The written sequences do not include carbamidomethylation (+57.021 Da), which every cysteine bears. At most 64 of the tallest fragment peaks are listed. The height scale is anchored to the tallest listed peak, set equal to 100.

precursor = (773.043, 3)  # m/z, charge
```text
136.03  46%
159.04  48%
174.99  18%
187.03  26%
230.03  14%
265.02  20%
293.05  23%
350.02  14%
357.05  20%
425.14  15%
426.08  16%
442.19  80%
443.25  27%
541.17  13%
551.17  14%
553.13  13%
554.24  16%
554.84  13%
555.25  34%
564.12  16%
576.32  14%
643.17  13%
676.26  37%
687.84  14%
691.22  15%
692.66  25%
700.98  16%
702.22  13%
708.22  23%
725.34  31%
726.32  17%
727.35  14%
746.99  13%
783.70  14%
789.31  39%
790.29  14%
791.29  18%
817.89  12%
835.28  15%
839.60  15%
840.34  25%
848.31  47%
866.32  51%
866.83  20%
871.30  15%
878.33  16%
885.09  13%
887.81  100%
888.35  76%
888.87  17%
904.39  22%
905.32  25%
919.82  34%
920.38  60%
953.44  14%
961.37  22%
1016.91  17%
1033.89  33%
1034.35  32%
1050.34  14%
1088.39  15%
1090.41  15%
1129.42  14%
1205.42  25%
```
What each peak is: 174.99 [y1 +R], 442.19 [y4 +PIG], 555.25 [y5 +I], 789.31 [y7 +SM[Oxidation]], 691.22 [y13^2], 871.30 [y16^2 +MQT], 920.38 [y17^2 +P], 187.03 [b2 +SV], 350.02 [b3 +Y], 576.32 [b5 +EP], 835.28 [b7 +MQ], 425.14 [y4-NH3], 1088.39 [b10-H2O], 1034.35 [b19-H2O^2], 159.04 [a2], 136.03 [Y immonium], 443.25 [y4 isotope], 790.29 [y7 isotope]
First choice: SVYEPMQTGITAIDSM[Oxidation]IPIGR with a sodium ion in place of a proton (+21.982 Da) (unlocalised) [probable]
Source protein: ATP synthase subunit alpha (atpA, Q112Z6)
Protein's organism: Trichodesmium erythraeum

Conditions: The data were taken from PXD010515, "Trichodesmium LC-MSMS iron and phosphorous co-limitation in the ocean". Origin (species): Trichodesmium erythraeum IMS101. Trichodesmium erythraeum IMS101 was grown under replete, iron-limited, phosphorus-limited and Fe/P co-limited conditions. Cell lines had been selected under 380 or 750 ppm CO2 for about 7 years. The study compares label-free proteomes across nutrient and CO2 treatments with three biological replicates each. Recorded for this sample: strain: IMS101. The digest was prepared with trypsin. Instrument: Orbitrap Fusion. Fragments were measured at unit resolution, so match them within 0.5 m/z.